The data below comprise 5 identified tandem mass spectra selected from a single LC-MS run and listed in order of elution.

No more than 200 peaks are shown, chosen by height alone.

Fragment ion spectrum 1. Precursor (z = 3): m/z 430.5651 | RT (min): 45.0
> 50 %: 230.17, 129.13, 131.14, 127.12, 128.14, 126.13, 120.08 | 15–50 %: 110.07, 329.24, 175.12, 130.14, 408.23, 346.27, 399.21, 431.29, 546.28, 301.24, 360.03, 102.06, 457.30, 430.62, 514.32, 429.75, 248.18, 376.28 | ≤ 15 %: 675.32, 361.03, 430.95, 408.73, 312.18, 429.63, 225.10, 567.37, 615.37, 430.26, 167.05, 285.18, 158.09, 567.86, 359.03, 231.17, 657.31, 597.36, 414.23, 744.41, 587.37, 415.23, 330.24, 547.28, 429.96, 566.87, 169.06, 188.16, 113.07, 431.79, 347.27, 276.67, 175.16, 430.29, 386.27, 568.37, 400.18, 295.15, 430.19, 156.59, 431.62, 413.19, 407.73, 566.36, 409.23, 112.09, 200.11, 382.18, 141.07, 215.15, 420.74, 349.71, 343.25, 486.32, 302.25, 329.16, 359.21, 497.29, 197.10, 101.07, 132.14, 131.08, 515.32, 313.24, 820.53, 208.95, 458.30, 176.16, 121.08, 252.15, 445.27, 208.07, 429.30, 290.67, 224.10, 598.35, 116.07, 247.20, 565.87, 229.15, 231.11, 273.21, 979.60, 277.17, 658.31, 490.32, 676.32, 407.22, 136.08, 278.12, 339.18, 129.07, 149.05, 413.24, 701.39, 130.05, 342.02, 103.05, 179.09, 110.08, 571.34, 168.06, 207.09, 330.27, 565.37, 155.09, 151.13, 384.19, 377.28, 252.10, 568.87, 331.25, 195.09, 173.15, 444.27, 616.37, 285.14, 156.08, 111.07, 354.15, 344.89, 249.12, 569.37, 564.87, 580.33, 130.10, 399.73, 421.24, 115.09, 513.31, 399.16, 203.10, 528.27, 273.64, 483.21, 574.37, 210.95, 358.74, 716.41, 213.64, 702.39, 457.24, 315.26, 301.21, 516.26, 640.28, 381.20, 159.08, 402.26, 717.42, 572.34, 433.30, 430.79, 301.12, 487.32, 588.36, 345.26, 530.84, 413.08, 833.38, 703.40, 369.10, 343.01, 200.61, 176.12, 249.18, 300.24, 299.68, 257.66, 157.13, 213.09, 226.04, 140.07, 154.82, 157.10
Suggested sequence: [TMT6plex]-VQGTEFSHR
Posterior probability: 99%
Explained intensity: 62% | Order taken from the database: none
Peak identities: 101.07 -> Q immonium, 102.06 -> E immonium, 110.07 -> H immonium, 111.07 -> H immonium iso1, 112.09 -> R-NH3 immonium, 120.08 -> F immonium, 121.08 -> F immonium iso1, 126.13 -> reporter ion, 127.12 -> reporter ion, 128.14 -> reporter ion, 129.13 -> reporter ion, 130.14 -> reporter ion, 131.08 -> internal GT-CO, 131.14 -> reporter ion, 132.14 -> reporter ion iso1, 141.07 -> internal GT-H2O, 156.59 -> y2²⁺, 157.10 -> y2²⁺ iso1, 158.09 -> y1-NH3, 159.08 -> internal GT, 175.12 -> y1, 176.12 -> y1 iso1, 197.10 -> internal SH-CO, 200.11 -> y3²⁺, 200.61 -> y3²⁺ iso1, 207.09 -> internal SH-H2O, 225.10 -> internal SH, 230.17 -> tag ion, 231.17 -> tag ion iso1, 273.64 -> y4²⁺, 295.15 -> y2-NH3, 301.24 -> a1, 302.25 -> a1 iso1, 312.18 -> y2, 329.16 -> y5-H2O²⁺, 329.24 -> b1, 330.24 -> b1 iso1, 381.20 -> y3-H2O, 382.18 -> y3-NH3, 399.21 -> y3, 457.30 -> b2, 458.30 -> b2 iso1, 486.32 -> a3, 497.29 -> b3-NH3, 514.32 -> b3, 528.27 -> y4-H2O, 546.28 -> y4, 547.28 -> y4 iso1, 587.37 -> a4, 597.36 -> b4-H2O, 615.37 -> b4, 616.37 -> b4 iso1, 657.31 -> y5-H2O, 658.31 -> y5-H2O iso1, 675.32 -> y5, 676.32 -> y5 iso1, 716.41 -> a5, 717.42 -> a5 iso1, 744.41 -> b5

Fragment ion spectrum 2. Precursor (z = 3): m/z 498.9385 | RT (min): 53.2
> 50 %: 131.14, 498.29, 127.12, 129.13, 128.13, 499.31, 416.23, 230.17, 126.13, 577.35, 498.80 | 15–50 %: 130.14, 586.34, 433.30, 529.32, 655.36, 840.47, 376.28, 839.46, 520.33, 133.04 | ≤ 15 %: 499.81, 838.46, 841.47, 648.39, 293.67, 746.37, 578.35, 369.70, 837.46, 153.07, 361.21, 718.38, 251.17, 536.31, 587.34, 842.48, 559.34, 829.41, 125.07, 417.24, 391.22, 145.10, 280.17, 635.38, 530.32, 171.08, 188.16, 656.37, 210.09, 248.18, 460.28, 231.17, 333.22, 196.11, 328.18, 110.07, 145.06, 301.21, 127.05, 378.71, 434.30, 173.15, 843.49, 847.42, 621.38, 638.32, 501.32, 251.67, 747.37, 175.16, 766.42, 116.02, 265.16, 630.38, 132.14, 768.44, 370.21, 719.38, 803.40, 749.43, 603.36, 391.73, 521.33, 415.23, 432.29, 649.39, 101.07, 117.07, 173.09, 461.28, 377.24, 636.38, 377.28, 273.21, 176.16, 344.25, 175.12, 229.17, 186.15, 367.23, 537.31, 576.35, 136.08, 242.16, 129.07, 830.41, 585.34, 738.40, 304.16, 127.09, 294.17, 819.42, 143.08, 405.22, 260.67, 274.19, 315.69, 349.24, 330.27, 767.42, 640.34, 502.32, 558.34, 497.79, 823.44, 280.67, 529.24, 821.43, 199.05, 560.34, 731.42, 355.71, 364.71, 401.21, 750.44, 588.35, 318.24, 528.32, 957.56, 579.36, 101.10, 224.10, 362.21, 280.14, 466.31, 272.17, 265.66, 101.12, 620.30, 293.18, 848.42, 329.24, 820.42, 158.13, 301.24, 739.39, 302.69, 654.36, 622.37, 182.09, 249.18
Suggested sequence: [TMT6plex]-ADIGC[Carbamidomethyl]TAGSGK[TMT6plex]
Posterior probability: 99%
Explained intensity: 62% | Order taken from the database: none
Peak identities: 101.07 -> internal AG-CO, 117.07 -> internal GS-CO, 126.13 -> reporter ion, 127.05 -> internal GS-H2O, 127.12 -> reporter ion, 128.13 -> reporter ion, 129.07 -> internal AG, 129.13 -> reporter ion, 130.14 -> reporter ion, 131.14 -> reporter ion, 132.14 -> reporter ion iso1, 133.04 -> C(cam) immonium, 145.06 -> internal GS, 145.10 -> internal TA-CO, 173.09 -> internal TA, 230.17 -> tag ion, 231.17 -> tag ion iso1, 260.67 -> y3²⁺, 273.21 -> a1, 280.17 -> y4-H2O²⁺, 280.67 -> y4-H2O²⁺ iso1, 301.21 -> b1, 315.69 -> y5-H2O²⁺, 376.28 -> y1, 377.28 -> y1 iso1, 416.23 -> b2, 417.24 -> b2 iso1, 433.30 -> y2, 434.30 -> y2 iso1, 501.32 -> a3, 502.32 -> a3 iso1, 520.33 -> y3, 521.33 -> y3 iso1, 529.32 -> b3, 530.32 -> b3 iso1, 558.34 -> a4, 559.34 -> y4-H2O, 560.34 -> y4-H2O iso1, 577.35 -> y4, 578.35 -> y4 iso1, 579.36 -> y4 iso2, 586.34 -> b4, 587.34 -> b4 iso1, 588.35 -> b4 iso2, 630.38 -> y5-H2O, 648.39 -> y5, 649.39 -> y5 iso1, 718.38 -> a5, 719.38 -> a5 iso1, 731.42 -> y6-H2O, 746.37 -> b5, 747.37 -> b5 iso1, 749.43 -> y6, 750.44 -> y6 iso1, 819.42 -> a6, 820.42 -> a6 iso1, 829.41 -> b6-H2O, 830.41 -> b6-H2O iso1, 847.42 -> b6, 848.42 -> b6 iso1

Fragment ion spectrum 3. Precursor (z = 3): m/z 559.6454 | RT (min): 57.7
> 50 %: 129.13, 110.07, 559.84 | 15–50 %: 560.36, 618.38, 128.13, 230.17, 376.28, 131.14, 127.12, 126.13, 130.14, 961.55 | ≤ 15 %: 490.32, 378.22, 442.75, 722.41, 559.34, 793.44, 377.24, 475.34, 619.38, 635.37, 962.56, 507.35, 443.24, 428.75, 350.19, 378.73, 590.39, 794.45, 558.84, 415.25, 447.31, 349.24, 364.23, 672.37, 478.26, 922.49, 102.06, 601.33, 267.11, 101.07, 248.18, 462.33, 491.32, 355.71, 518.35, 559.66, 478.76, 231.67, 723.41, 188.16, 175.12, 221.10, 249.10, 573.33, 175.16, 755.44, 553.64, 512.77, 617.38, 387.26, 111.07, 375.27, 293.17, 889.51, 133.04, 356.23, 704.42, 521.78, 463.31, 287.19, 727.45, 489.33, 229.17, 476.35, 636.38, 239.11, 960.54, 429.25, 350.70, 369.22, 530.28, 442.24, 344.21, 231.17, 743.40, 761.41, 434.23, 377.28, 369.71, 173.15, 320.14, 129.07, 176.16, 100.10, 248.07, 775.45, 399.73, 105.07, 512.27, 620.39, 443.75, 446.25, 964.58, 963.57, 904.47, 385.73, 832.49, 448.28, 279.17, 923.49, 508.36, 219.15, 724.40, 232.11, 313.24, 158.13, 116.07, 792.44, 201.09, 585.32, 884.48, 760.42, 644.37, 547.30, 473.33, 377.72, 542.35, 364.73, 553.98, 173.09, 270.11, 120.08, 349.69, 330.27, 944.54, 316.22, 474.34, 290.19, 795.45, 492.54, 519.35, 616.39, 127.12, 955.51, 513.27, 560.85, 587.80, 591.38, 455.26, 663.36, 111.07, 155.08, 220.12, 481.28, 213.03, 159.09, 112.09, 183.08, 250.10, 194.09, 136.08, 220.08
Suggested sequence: [TMT6plex]-FIQHEASC[Carbamidomethyl]VK[TMT6plex]
Posterior probability: 99%
Explained intensity: 68% | Order taken from the database: none
Peak identities: 101.07 -> Q immonium, 102.06 -> E immonium, 110.07 -> H immonium, 111.07 -> H immonium iso1, 120.08 -> F immonium, 126.13 -> reporter ion, 127.12 -> reporter ion, 128.13 -> reporter ion, 129.13 -> reporter ion, 130.14 -> reporter ion, 131.14 -> reporter ion, 133.04 -> C(cam) immonium, 173.09 -> internal EA-CO, 183.08 -> internal EA-H2O, 201.09 -> internal EA, 220.08 -> internal SC[Carbamidomethyl]-CO, 230.17 -> tag ion, 231.17 -> tag ion iso1, 239.11 -> internal HE-CO, 248.07 -> internal SC[Carbamidomethyl], 249.10 -> internal HE-H2O, 250.10 -> internal HE-H2O iso1, 267.11 -> internal HE, 349.24 -> a1, 369.22 -> b4-H2O²⁺, 369.71 -> b4-NH3²⁺, 376.28 -> y1, 377.24 -> b1, 377.28 -> y1 iso1, 378.22 -> b4²⁺, 378.73 -> b4²⁺ iso1, 434.23 -> b5-NH3²⁺, 442.75 -> b5²⁺, 443.24 -> b5²⁺ iso1, 443.75 -> b5²⁺ iso2, 462.33 -> a2, 475.34 -> y2, 476.35 -> y2 iso1, 478.26 -> b6²⁺, 478.76 -> b6²⁺ iso1, 490.32 -> b2, 491.32 -> b2 iso1, 512.77 -> b7-H2O²⁺, 513.27 -> b7-H2O²⁺ iso1, 521.78 -> b7²⁺, 530.28 -> y7²⁺, 553.64 -> p-H2O³⁺, 553.98 -> p-H2O³⁺ iso1, 590.39 -> a3, 618.38 -> b3, 619.38 -> b3 iso1, 620.39 -> b3 iso2, 635.37 -> y3, 636.38 -> y3 iso1, 722.41 -> y4, 723.41 -> y4 iso1, 727.45 -> a4, 755.44 -> b4, 793.44 -> y5, 794.45 -> y5 iso1, 795.45 -> y5 iso2, 884.48 -> b5, 904.47 -> y6-H2O, 922.49 -> y6, 923.49 -> y6 iso1, 955.51 -> b6

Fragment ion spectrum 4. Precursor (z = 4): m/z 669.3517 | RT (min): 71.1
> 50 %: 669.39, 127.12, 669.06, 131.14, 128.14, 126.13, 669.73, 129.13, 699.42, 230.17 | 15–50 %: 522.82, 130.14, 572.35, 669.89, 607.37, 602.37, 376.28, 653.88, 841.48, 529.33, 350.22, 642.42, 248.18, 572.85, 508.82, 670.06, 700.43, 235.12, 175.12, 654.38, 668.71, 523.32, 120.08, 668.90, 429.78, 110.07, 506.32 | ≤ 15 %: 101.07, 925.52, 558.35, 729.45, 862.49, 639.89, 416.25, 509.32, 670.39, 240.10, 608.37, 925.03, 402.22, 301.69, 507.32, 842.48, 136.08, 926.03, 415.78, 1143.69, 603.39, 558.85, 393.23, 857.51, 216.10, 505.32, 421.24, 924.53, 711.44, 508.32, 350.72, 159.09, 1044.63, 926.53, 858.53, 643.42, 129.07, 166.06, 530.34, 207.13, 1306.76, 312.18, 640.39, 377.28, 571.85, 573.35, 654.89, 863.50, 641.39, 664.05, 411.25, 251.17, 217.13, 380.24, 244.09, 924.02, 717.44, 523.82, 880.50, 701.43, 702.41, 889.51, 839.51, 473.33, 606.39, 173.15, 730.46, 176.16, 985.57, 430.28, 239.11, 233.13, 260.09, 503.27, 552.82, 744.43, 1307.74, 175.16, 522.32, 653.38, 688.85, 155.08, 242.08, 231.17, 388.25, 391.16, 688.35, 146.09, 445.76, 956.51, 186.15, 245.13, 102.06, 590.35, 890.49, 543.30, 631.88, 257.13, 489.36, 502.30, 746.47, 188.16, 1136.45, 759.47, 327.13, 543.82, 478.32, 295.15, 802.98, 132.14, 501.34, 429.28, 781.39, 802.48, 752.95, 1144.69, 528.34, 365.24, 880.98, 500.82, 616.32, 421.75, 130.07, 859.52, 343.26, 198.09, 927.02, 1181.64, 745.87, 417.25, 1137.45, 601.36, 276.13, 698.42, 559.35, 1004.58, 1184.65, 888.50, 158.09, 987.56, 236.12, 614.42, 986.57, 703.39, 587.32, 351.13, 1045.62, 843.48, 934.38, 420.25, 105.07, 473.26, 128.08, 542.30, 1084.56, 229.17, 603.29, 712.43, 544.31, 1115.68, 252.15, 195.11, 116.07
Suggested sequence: [TMT6plex]-WLLSQQQADGSFQDPHPVVHR
Posterior probability: 99%
Explained intensity: 38% | Order taken from the database: Q7-A8, G10-S11, P17-V18
Peak identities: 101.07 -> Q immonium, 110.07 -> H immonium, 120.08 -> F immonium, 126.13 -> reporter ion, 127.12 -> reporter ion, 128.14 -> reporter ion, 129.13 -> reporter ion, 130.14 -> reporter ion, 131.14 -> reporter ion, 132.14 -> reporter ion iso1, 158.09 -> y1-NH3, 159.09 -> W immonium, 175.12 -> y1, 230.17 -> tag ion, 231.17 -> tag ion iso1, 242.08 -> internal DGS-H2O, 244.09 -> internal ADG, 260.09 -> internal DGS, 295.15 -> y2-NH3, 312.18 -> y2, 388.25 -> a1, 391.16 -> internal FQD, 393.23 -> y3-H2O, 411.25 -> y3, 416.25 -> b1, 417.25 -> b1 iso1, 421.24 -> y7²⁺, 421.75 -> y7²⁺ iso1, 501.34 -> a2, 529.33 -> b2, 530.34 -> b2 iso1, 590.35 -> y5-NH3, 607.37 -> y5, 608.37 -> y5 iso1, 614.42 -> a3, 616.32 -> y10²⁺, 642.42 -> b3, 643.42 -> b3 iso1, 688.35 -> y12²⁺, 688.85 -> y12²⁺ iso1, 711.44 -> b4-H2O, 729.45 -> b4, 730.46 -> b4 iso1, 744.43 -> y6, 745.87 -> y13²⁺, 839.51 -> b5-H2O, 841.48 -> y7, 842.48 -> y7 iso1, 843.48 -> y7 iso2, 857.51 -> b5, 956.51 -> y8, 985.57 -> b6, 986.57 -> b6 iso1, 1084.56 -> y9

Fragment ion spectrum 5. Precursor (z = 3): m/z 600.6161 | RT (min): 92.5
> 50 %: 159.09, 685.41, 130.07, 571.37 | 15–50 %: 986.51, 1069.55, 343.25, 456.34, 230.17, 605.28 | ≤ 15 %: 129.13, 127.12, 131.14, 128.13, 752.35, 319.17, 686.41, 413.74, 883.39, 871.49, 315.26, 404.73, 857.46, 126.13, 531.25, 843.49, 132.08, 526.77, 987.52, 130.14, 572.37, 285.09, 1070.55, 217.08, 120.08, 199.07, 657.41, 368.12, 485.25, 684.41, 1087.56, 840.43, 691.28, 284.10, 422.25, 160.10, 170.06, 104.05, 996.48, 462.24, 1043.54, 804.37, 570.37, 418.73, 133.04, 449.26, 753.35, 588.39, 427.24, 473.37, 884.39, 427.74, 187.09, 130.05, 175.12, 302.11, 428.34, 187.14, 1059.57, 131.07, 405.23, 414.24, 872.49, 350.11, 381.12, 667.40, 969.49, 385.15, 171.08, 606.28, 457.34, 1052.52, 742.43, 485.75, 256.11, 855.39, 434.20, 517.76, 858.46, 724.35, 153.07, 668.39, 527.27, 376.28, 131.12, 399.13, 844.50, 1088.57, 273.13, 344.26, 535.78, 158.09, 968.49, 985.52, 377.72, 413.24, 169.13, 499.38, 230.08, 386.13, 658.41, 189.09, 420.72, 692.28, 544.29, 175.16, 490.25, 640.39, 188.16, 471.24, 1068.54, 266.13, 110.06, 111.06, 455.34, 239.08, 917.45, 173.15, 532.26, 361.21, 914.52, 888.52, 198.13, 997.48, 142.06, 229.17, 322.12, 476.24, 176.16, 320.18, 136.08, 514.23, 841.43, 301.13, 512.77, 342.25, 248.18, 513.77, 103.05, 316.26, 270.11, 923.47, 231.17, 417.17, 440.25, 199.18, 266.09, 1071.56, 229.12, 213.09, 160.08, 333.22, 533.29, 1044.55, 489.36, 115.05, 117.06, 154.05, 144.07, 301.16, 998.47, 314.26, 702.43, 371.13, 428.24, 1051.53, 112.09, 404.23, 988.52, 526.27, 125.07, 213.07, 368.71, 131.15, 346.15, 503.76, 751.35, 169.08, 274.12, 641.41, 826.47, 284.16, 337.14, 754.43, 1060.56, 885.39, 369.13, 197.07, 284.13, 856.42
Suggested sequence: [TMT6plex]-MEDFMLLC[Carbamidomethyl]PDGSR
Posterior probability: 90%
Explained intensity: 22% | Order taken from the database: G11-S12
Peak identities: 104.05 -> M immonium, 112.09 -> R-NH3 immonium, 120.08 -> F immonium, 126.13 -> reporter ion, 127.12 -> reporter ion, 128.13 -> reporter ion, 129.13 -> reporter ion, 130.14 -> reporter ion, 131.14 -> reporter ion, 131.15 -> reporter ion, 133.04 -> C(cam) immonium, 158.09 -> y1-NH3, 175.12 -> y1, 230.17 -> tag ion, 231.17 -> tag ion iso1, 266.13 -> y5²⁺, 301.16 -> y3-H2O, 319.17 -> y3, 320.18 -> y3 iso1, 333.22 -> a1, 337.14 -> y6-H2O²⁺, 346.15 -> y6²⁺, 361.21 -> b1, 417.17 -> y4-NH3, 434.20 -> y4, 490.25 -> b2, 514.23 -> y5-NH3, 531.25 -> y5, 532.26 -> y5 iso1, 605.28 -> b3, 606.28 -> b3 iso1, 691.28 -> y6, 752.35 -> b4, 753.35 -> b4 iso1, 804.37 -> y7, 855.39 -> a5, 883.39 -> b5, 884.39 -> b5 iso1, 885.39 -> b5 iso2, 917.45 -> y8, 996.48 -> b6, 997.48 -> b6 iso1

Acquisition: Sample origin: Felis catus. Serum proteins reduced (DTT), alkylated (IAA), acetone-precipitated, trypsin-digested, TMT sixplex labelled with pooled internal standard (126); nanoLC C18 120 min gradient on Q Exactive Plus, positive DDA Top8, HCD. Recorded for this sample: material: serum. The peptides result from digestion with trypsin.